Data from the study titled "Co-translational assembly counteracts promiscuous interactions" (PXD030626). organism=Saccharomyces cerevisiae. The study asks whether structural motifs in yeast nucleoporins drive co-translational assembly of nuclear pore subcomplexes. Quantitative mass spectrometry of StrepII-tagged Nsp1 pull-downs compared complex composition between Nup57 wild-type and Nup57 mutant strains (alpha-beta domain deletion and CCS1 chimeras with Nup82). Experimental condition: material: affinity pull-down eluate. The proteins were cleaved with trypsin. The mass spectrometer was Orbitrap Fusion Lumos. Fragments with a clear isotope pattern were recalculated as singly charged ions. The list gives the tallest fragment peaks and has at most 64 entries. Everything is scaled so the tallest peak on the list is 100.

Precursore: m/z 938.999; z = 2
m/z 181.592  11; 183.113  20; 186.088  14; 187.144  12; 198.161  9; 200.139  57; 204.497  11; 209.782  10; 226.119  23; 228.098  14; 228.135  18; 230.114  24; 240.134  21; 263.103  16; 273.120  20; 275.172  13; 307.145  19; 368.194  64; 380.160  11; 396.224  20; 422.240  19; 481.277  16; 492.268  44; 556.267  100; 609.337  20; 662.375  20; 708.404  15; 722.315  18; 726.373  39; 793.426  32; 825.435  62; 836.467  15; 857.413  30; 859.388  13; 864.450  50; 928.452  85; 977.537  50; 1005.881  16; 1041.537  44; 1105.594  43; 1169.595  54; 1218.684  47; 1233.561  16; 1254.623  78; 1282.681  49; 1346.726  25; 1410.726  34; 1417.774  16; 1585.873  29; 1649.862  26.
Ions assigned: 556.267 y4 | 726.373 y6 | 857.413 y7 | 928.452 y8 | 1041.537 y9 | 1169.595 y10 | 1282.681 y11 | 1410.726 y12 | 1649.862 y15 | 825.435 y15^2 | 228.135 b2 | 396.224 b4 | 708.404 b7 | 836.467 b8 | 492.268 y4-CH4SO | 662.375 y6-CH4SO | 864.450 y8-CH4SO | 977.537 y9-CH4SO | 1105.594 y10-CH4SO | 1218.684 y11-CH4SO | 1417.774 y13-CH4SO | 1585.873 y15-CH4SO | 200.139 a2 | 240.134 int(PAA) | 368.194 int(PAAQ) | 481.277 int(PAAQL) | 609.337 int(PAAQLQ)
ID: NLPAAQLQIAMGIPM(+15.99)HR, probability 0.98
PTMs: oxidation on M15
Calculated monoisotopic mass: 1875.9811 Da
Share of listed intensity explained: 71%
Taxon: Saccharomyces cerevisiae
Observed mass: 1875.983 Da
Peptide ends: one end was not made by the enzyme
Order taken from the database: N1-L2, P3-A4, G12-I13, P14-R17